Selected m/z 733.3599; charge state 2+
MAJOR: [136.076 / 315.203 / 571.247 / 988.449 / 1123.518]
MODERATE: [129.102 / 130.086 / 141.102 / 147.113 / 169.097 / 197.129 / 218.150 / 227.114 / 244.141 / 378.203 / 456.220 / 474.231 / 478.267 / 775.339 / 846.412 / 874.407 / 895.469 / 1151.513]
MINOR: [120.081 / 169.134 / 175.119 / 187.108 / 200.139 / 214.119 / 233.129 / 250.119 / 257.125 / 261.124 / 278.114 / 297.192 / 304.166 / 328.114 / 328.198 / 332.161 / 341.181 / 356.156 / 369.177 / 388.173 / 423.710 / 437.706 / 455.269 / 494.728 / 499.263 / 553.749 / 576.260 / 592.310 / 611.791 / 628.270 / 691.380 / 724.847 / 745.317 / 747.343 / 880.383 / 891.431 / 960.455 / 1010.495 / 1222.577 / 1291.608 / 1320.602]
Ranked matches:
1) SRPDN(+0.98)GFVNYPAK - high
PTMs: deamidation on N5
Formula: C65H96N18O21
Theoretical neutral mass: 1464.6997 Da
Precursor error: +3.8 ppm
Share of listed intensity explained: 87%
From protein: Beta-2-glycoprotein 1 (APOH, P02749)
Location: 209-221
Species: Homo sapiens
Observed mass: 1464.705 Da
Order taken from the database: S1-R2, P3-D4
Peak identities:
315.203 y3
571.247 b5
988.449 b9
1123.518 a10
136.076 Imm-Y
147.113 y1
456.220 b4
775.339 b7
1151.513 b10
227.114 b2-NH3
218.150 y2
874.407 b8
129.102 y1-H2O
244.141 b2
130.086 y1-NH3
478.267 y4
169.097 int PA
895.469 y8
141.102 int PA-CO
846.412 a8
960.455 a9
628.270 b6
297.192 y3-H2O
576.260 b10++
120.081 Imm-F
214.119 int VN
1010.495 y9
747.343 a7
592.310 y5
494.728 b9++
200.139 y2-H2O
261.124 int YP
250.119 int NY-CO
332.161 int YPA
328.114 int PDN(+0.98)
437.706 b8++
611.791 y11++
1222.577 y11
388.173 b7++
691.380 y6
233.129 int YP-CO
304.166 int GFV
278.114 int NY
724.847 p-NH3++

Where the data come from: Source organism: Homo sapiens. Recorded for this sample: clinical group: histologically normal; time: adult; material: kidney; extract: basic reversed-phase peptide fractionation; method: basic reversed-phase fractionation, LTQ Orbitrap Velos; fraction: 18. Fragmentation mode: HCD.